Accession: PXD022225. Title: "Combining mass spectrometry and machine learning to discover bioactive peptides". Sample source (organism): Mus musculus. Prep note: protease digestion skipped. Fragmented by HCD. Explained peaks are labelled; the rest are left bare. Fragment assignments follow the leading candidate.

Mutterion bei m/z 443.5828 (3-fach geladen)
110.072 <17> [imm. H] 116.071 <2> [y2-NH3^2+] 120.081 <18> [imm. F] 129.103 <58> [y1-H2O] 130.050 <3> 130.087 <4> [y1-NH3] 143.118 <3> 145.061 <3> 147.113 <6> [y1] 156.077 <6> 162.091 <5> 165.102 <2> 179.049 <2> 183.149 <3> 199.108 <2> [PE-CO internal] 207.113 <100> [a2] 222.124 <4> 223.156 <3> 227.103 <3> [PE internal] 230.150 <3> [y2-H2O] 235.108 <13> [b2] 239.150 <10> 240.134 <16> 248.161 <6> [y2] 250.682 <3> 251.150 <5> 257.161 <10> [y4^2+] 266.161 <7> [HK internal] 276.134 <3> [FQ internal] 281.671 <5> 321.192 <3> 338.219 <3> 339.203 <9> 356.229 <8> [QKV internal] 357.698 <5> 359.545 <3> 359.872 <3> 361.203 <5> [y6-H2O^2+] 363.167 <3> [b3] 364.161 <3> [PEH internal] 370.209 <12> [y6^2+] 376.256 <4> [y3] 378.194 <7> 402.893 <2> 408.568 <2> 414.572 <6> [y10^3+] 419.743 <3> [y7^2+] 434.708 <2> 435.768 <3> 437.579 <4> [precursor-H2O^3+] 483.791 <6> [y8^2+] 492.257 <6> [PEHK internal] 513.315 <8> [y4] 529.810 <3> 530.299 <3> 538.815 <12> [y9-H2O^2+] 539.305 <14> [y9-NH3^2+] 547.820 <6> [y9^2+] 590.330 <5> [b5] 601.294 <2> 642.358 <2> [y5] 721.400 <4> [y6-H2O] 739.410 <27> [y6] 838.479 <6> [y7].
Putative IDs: {"SFQKVPEHKTK": 0.99}
Mods: none; Molecular formula: C60H97N17O17; Share of listed intensity explained: 76%; Backbone bonds with an ion: 10 of 10; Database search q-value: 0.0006